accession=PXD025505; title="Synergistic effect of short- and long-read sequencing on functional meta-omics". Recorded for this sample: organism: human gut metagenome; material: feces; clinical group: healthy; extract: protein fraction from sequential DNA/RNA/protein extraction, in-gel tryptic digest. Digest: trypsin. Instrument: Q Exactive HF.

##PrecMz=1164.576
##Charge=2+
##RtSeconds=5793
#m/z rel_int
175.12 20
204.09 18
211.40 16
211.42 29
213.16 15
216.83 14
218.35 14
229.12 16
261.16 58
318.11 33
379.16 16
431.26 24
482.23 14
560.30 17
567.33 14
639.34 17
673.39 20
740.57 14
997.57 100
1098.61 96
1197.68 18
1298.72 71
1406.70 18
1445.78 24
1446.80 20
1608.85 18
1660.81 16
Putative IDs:
#1 MGELSSDYFTVTPQVLEAVGGK (99%)
Molecular formula: C103H162N24O35S | Calculated mass: 2327.1355 Da | Matched intensity: 66% | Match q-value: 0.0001 | Residues the ladder does not order: M1-E3, L4-D7, P13-V15, A18-V19, G20-K22
Matched peaks:
- int. VL, 213.16
- y(3), 261.16
- b(3), 318.11
- y(5), 431.26
- y(6), 560.30
- y(7), 673.39
- y(10), 997.57
- y(11), 1098.61
- y(12), 1197.68
- y(13), 1298.72
- y(14), 1445.78
- y(15), 1608.85